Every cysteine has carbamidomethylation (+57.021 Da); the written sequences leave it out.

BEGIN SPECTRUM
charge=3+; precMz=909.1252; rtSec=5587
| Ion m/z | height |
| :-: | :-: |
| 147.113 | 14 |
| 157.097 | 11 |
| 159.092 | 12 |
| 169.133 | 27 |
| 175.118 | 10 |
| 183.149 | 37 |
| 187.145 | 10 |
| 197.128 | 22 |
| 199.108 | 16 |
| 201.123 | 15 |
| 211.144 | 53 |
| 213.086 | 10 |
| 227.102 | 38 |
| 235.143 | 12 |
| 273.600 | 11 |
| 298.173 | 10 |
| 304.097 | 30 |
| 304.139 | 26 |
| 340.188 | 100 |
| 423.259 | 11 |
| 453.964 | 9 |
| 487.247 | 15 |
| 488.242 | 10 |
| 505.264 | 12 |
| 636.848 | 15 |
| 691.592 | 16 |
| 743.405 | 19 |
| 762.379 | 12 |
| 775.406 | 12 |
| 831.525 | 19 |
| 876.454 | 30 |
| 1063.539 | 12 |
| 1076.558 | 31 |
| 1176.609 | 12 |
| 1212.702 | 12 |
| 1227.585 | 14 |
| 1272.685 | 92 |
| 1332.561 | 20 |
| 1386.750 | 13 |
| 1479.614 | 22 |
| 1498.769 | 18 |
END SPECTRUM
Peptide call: VTLGCLVSSYM(ox)PEPVTVTWNSGALK (85%)
Elemental formula: C121H193N29O38S2 | Calculated monoisotopic mass: 2724.3503 Da | Share of listed intensity explained: 32% | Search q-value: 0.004 | Observed mass: 2724.354 Da | Termini: one end was not made by the enzyme
Labelled peaks:
- y1, 147.11
- imm. W, 159.09
- b2, 201.12
- int PVT, 298.17
- y12++, 636.85
- b7, 743.41
- y7, 775.41
- y8, 876.45
- y10, 1076.56
- b11, 1227.59
- y12, 1272.69
- y14, 1498.77

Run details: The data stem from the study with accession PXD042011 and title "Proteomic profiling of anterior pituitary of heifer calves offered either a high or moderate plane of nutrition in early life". The sample is from Bos taurus. Sample conditions: material: anterior pituitary; time: 21 weeks of age. The peptides come from proteins digested with trypsin. The fragmentation method was HCD, and the measurements were made on Q Exactive HF.